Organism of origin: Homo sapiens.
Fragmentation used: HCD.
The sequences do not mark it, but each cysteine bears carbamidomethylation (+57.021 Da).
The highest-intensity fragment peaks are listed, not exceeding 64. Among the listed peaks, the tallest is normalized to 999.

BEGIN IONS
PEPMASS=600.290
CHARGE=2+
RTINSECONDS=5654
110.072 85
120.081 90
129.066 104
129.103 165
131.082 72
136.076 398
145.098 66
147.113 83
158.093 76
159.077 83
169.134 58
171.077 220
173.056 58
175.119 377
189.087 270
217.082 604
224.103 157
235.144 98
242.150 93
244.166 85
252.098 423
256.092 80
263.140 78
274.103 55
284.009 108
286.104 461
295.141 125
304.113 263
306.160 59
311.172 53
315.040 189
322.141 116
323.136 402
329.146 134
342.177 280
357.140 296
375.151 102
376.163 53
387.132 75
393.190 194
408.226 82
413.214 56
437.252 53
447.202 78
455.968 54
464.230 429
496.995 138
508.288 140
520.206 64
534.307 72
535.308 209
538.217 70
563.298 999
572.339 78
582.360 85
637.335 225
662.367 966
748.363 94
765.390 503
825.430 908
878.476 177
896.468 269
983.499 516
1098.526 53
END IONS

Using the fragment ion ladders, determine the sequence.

At charge 2+, a precursor m/z of 600.290 gives a neutral mass of 1198.565 Da.

y series, read from the C-terminus, beginning at water plus a proton (19.018):
y1 175.119: +156.101 = R
y2 306.160: +131.041 = M
y3 393.190: +87.030 = S
y4 464.230: +71.040 = A
y5 563.298: +99.068 = V
y6 662.367: +99.069 = V
y7 825.430: +163.063 = Y
y8 896.468: +71.038 = A
y9 983.499: +87.031 = S
y10 1098.526: +115.027 = D
Subtracting the last y ion from MH+: 101.05 = T

The b ions, taken from the N-terminus, build up from a proton (1.007):
b2 217.082: +216.075 = perhaps D + T, or E + S (order unknown)
b3 304.113: +87.031 = S
b4 375.151: +71.038 = A
b5 538.217: +163.066 = Y

TDSAYVVASMR matches; calculated mass 1198.565 Da.

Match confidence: 0.99
Matched peaks: 563.30 [y_5]; 662.37 [y_6]; 825.43 [y_7]; 217.08 [b_2]; 983.50 [y_9]; 286.10 [b_3-H2O]; 464.23 [y_4]; 136.08 [Y immonium]; 175.12 [y_1]; 357.14 [b_4-H2O]; 189.09 [a_2]; 896.47 [y_8]; 304.11 [b_3]; 393.19 [y_3]; 322.14 [internal SAY]; 375.15 [b_4]; 235.14 [internal YV-CO]; 159.08 [internal SA]; 256.09 [internal DSA-H2O]; 447.20 [y_4-NH3]; 263.14 [internal YV]; 158.09 [y_1-NH3]; 131.08 [internal SA-CO]; 538.22 [b_5]; 520.21 [b_5-H2O]; 306.16 [y_2]; 413.21 [y_7++]; 274.10 [internal DSA]; 376.16 [y_3-NH3]; 1098.53 [y_10]